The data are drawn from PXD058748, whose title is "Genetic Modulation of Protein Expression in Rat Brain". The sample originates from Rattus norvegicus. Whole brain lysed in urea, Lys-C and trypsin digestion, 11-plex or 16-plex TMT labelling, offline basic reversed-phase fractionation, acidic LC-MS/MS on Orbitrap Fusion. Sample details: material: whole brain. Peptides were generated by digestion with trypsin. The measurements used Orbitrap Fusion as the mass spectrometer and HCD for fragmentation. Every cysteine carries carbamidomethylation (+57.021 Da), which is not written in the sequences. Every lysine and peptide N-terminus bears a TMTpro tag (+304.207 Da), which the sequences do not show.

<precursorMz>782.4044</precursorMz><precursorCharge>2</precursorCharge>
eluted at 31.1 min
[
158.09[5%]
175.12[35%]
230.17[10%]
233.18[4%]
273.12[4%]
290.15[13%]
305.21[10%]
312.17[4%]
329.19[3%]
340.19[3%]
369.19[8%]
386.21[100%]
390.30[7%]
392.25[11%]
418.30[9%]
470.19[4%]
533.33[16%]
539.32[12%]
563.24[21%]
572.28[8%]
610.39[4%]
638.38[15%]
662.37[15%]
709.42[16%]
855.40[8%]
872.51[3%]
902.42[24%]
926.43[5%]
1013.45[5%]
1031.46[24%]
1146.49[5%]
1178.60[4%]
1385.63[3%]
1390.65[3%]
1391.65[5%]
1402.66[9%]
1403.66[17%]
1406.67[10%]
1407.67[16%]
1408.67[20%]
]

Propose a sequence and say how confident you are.
SFVAPGEADGPGR
Confidence: 0.99

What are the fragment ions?
175.12,y1
329.19,y3
386.21,y4
572.28,y6
855.40,y9
926.43,y10
392.25,b1
539.32,b2
638.38,b3
709.42,b4
1178.60,b9
158.09,y1-17
312.17,y3-17
369.19,y4-17
610.39,a3
470.19,internal PGEAD
305.21,intact tag
Probable second peptide in the scan: IDEPLEGSEDR [z=2] - y2 290.15, b2 533.33, y5 563.24, b3 662.37, b5 872.51, y8 902.42, y9 1031.46, y10 1146.49